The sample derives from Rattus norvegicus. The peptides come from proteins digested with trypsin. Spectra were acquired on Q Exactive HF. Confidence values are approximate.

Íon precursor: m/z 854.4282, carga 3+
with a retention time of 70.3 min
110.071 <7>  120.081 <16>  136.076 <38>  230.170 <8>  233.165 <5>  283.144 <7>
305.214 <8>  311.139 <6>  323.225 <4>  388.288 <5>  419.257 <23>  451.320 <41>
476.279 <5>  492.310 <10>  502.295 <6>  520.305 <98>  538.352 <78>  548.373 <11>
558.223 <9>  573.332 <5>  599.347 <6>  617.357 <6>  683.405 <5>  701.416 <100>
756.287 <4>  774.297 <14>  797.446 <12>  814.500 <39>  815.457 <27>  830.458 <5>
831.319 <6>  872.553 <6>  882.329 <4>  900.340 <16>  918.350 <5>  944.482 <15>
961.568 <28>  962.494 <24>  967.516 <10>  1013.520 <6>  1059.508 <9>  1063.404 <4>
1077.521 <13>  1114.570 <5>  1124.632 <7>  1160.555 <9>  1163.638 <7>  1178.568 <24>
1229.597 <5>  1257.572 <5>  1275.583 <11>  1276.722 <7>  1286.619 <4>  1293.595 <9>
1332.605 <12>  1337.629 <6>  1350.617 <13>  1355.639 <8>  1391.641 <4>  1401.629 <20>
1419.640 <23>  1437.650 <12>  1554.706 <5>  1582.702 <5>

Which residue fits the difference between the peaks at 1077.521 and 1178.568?
gap=101.047; residue=threonine (T); residue mass=101.048

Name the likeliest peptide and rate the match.
(tmtpro)-NTPPTM(ox)DTDGSYFLYSK(tmtpro)
Assignment confidence: 0.99

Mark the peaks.
120.081 (imm. F), 136.076 (imm. Y), 283.144 (internal YF-28), 305.214 (whole tag), 311.139 (internal YF), 419.257 (b_1), 451.320 (y_1), 492.310 (a_2), 502.295 (b_2-18), 520.305 (b_2), 538.352 (y_2), 558.223 (internal PPTM(ox)D), 599.347 (b_3-18), 617.357 (b_3), 683.405 (y_3-18), 701.416 (y_3), 797.446 (b_5-18), 814.500 (y_4), 815.457 (b_5), 944.482 (b_6-18), 961.568 (y_5), 962.494 (b_6), 1013.520 (b_7-64), 1059.508 (b_7-18), 1077.521 (b_7), 1114.570 (b_8-64), 1124.632 (y_6), 1160.555 (b_8-18), 1178.568 (b_8), 1229.597 (b_9-64), 1275.583 (b_9-18), 1286.619 (b_10-64), 1293.595 (b_9), 1332.605 (b_10-18), 1350.617 (b_10), 1419.640 (b_11-18), 1437.650 (b_11), 1582.702 (b_12-18)